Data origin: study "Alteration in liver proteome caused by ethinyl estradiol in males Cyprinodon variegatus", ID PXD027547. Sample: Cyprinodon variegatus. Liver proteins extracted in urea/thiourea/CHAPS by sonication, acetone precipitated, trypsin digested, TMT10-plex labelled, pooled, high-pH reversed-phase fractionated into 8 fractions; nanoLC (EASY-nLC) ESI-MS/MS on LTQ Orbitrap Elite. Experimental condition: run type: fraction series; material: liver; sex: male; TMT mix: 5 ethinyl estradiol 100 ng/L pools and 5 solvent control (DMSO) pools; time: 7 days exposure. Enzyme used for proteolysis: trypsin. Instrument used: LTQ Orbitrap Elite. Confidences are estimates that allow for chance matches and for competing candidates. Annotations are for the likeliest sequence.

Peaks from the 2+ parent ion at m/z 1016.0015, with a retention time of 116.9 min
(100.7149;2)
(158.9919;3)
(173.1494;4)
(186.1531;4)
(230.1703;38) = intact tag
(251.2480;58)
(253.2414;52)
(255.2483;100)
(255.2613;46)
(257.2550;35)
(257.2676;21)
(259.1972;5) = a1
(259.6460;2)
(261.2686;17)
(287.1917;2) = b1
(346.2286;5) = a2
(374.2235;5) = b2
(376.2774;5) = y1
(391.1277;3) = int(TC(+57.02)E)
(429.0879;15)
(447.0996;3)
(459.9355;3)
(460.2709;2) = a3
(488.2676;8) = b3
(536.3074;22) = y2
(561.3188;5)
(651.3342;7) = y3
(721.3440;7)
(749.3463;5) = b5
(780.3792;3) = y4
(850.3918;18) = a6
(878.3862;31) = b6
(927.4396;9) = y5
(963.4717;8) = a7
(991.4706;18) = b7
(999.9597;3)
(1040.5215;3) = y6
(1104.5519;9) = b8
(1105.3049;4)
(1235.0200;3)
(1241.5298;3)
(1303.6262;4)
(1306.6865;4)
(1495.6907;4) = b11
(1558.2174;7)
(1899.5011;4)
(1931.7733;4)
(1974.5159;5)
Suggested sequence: (+229.16)-GSNTC(+57.02)ELIFEDC(+57.02)K(+229.16) (0.99)
Elemental formula: C80[13C]8H141N19[15N]2O29S2
Calculated monoisotopic mass: 2029.9855 Da
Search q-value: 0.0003
Source protein: Isovaleryl-CoA dehydrogenase, mitochondrial (A0A3Q2E138)
Position in protein: 249-261
Protein's organism: Cyprinodon variegatus
Precursor neutral mass: 2029.988 Da
Order not shown by the fragments: T4-C5